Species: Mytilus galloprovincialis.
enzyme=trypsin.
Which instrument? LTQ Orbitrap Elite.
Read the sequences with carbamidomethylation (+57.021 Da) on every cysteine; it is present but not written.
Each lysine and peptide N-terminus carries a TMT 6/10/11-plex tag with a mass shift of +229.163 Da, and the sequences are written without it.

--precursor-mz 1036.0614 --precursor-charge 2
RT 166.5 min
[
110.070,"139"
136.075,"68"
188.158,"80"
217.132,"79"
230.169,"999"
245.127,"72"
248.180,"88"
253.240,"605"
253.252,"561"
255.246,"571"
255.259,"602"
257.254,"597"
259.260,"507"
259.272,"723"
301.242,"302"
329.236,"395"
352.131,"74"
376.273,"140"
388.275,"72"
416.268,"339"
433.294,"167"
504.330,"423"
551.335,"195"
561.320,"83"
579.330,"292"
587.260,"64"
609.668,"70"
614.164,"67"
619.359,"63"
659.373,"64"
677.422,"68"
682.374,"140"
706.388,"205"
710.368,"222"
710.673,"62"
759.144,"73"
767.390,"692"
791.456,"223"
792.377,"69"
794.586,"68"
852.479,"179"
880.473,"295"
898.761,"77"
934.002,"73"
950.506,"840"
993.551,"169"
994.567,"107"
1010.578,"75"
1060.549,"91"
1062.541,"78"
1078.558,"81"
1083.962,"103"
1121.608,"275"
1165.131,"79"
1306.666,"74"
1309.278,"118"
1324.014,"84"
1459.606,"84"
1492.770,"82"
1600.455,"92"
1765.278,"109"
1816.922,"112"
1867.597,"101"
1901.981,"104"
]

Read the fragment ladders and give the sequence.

Precursor record: m/z 1036.0614 | charge 2+ | neutral mass 2070.108 Da.

With water plus a proton (19.018) as the starting point, the y ladder from the C-terminus reads:
y1 376.273: +357.255 = K(+229.16)
y2 433.294: +57.021 = G
y3 504.330: +71.036 = A
y4 619.359: +115.029 = D
y5 706.388: +87.029 = S
y7 950.506: +244.118 = perhaps F + P, or L/I + M (order unknown)
y8 1078.558: +128.052 = Q
Gap between the last y ion and the whole peptide (MH+): 992.56 = a gap (residues unknown)

b series | from N-terminus | start H+ (1.007):
b1 329.236: +328.229 = V with the terminal +229.16
b2 416.268: +87.032 = S
b3 579.330: +163.062 = Y
b4 710.368: +131.038 = M
b5 767.390: +57.022 = G
b6 880.473: +113.083 = L/I
b7 993.551: +113.078 = L/I
b8 1121.608: +128.057 = Q

What the steps support is VSYMGLLQ<244.118>SDAGK; they leave the rest open. Read L as L or I.

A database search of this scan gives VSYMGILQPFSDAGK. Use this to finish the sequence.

PF weighs 244.121, for the gap of 244.118.
Calculated mass 2070.123 Da; observed 2070.108 Da.

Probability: 0.99
Fragment matches: [(230.169, "cleaved tag"), (950.506, "y7"), (767.390, "b5"), (504.330, "y3"), (329.236, "b1"), (416.268, "b2"), (301.242, "a1"), (880.473, "b6"), (579.330, "b3"), (1121.608, "b8"), (710.368, "b4"), (706.388, "y5"), (551.335, "a3"), (852.479, "a6"), (993.551, "b7"), (433.294, "y2"), (682.374, "a4"), (376.273, "y1"), (1060.549, "y8-H2O"), (561.320, "b3-H2O"), (1078.558, "y8"), (352.131, "int(YMG)"), (388.275, "a2"), (136.075, "Imm-Y"), (619.359, "y4")]